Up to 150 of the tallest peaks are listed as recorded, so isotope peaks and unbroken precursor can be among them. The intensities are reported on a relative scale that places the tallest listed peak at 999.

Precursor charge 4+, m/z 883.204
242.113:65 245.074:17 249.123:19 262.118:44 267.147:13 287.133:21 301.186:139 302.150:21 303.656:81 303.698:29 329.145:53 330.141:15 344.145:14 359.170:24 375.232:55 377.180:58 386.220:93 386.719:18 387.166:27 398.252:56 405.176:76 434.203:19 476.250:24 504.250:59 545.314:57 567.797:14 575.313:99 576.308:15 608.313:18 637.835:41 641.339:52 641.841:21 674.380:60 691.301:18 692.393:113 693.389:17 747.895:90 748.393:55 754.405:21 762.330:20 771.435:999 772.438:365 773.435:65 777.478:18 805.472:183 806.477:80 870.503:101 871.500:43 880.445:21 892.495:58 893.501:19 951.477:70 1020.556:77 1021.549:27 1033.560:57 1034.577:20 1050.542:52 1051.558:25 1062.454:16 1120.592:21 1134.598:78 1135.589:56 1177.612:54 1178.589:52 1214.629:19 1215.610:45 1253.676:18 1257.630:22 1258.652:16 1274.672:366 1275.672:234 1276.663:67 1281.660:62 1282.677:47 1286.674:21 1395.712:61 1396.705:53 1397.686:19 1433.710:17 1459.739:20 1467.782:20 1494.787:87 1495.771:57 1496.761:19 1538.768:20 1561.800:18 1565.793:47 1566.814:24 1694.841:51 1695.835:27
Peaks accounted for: 375.232 -> y3+ +TVR | 575.313 -> y5+ +AE | 674.380 -> y6+ +V | 771.435 -> y7+ +P | 386.220 -> y7++ | 870.503 -> y8+ +V | 1033.560 -> y9+ +Y | 1120.592 -> y10+ +S | 1177.612 -> y11+ +G | 1274.672 -> y12+ +P | 637.835 -> y12++ | 1459.739 -> y14+ +GQ | 398.252 -> b3+ +RIQ | 545.314 -> b4+ +F | 692.393 -> b5+ +F | 805.472 -> b6+ +L | 892.495 -> b7+ +S | 1020.556 -> b8+ +Q | 1134.598 -> b9+ +N | 567.797 -> b9++ | 1281.660 -> b10+ +F | 641.339 -> b10++ | 1395.712 -> b11+ +N | 1494.787 -> b12+ +V | 747.895 -> b12++ | 1565.793 -> b13+ +A | 1694.841 -> b14+ +E | 754.405 -> y7-NH3+ | 1257.630 -> y12-NH3+ | 777.478 -> a6+ | 1253.676 -> a10+ | 242.113 -> internal PGS | 249.123 -> internal FT | 262.118 -> internal NF | 287.133 -> internal TGQ | 329.145 -> internal AEQ | 330.141 -> internal SQN | 359.170 -> internal QFT-H2O | 377.180 -> internal QFT | 387.166 -> internal EQF-H2O | 405.176 -> internal EQF | 434.203 -> internal QFTG | 476.250 -> internal FLSQ | 386.719 -> y7++ isotope | 641.841 -> b10++ isotope | 693.389 -> b5+ isotope | 748.393 -> b12++ isotope | 772.438 -> y7+ isotope | 773.435 -> y7+ 2nd isotope | 806.477 -> b6+ isotope | 871.500 -> y8+ isotope | 893.501 -> b7+ isotope | 1275.672 -> y12+ isotope | 1396.705 -> b11+ isotope | 1695.835 -> b14+ isotope
Top candidate: RIQFFLSQNFNVAEQFTGQPGSYVPVAETVR - confident, 99%
Mods: none | Formula: C161H241N43O47 | Intensity explained: 79% | Bonds covered: 22 of 30 | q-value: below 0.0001 | Observed mass: 3528.787 Da

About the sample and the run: Species sampled: Streptococcus mutans serotype C. Conditions of this sample: material: cytoplasmic membrane; medium: Terleckyj defined medium; genotype: wild type. Protease: trypsin. Mass spectrometer: Q Exactive HF.